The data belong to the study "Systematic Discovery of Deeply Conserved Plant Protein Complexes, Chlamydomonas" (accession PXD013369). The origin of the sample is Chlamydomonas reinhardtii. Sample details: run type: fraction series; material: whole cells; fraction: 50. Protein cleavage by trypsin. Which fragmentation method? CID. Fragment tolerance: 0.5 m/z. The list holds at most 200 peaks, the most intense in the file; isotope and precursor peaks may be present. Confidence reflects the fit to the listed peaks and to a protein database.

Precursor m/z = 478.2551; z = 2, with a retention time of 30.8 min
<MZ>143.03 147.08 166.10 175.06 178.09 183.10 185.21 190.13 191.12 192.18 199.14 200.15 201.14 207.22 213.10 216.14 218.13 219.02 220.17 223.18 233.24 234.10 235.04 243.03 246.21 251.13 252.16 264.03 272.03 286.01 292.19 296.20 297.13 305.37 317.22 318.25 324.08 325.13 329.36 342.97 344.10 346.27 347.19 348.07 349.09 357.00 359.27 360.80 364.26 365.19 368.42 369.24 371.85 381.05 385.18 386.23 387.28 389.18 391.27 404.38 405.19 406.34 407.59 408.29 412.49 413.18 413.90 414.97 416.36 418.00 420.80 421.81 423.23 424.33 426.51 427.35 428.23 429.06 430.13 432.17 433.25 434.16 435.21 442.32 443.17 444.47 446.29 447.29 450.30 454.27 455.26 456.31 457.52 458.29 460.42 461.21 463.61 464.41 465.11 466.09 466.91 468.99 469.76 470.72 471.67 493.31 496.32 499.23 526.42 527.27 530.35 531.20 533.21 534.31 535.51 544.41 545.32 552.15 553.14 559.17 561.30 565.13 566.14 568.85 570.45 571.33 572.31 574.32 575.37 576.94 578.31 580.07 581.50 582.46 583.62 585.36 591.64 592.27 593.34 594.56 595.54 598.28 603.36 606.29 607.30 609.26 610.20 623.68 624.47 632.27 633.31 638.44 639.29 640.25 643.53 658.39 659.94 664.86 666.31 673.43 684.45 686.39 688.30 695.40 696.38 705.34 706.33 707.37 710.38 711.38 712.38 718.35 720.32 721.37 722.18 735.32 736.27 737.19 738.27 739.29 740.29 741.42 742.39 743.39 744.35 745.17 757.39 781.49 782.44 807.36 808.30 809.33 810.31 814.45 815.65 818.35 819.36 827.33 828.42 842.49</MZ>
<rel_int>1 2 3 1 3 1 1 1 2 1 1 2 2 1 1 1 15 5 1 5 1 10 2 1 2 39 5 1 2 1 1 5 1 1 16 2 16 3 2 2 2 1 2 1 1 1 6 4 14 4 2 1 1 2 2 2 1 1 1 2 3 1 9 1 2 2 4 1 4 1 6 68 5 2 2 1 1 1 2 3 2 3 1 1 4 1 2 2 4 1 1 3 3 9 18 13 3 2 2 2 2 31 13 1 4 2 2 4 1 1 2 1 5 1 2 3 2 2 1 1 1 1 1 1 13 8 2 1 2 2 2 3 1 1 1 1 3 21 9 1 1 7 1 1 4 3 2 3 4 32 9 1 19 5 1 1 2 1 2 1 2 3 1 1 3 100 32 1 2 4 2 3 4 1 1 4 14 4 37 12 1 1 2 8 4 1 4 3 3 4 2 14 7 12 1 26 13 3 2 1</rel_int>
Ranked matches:
* HILDQMAK 99%
Precursor error: -0.0 ppm
Backbone bonds with an ion: 6 of 7
Peak labels:
200.15	y2-H2O
218.13	y2
223.18	a2
234.10	b2-NH3
251.13	b2
364.26	b3
365.19	b3 iso1
468.99	parent-H2O 2+
592.27	y5
593.34	y5 iso1
607.30	b5
705.34	y6
706.33	y6 iso1
720.32	b6-H2O
721.37	b6-H2O iso1
738.27	b6
739.29	b6 iso1
809.33	b7
810.31	b7 iso1
818.35	y7
819.36	y7 iso1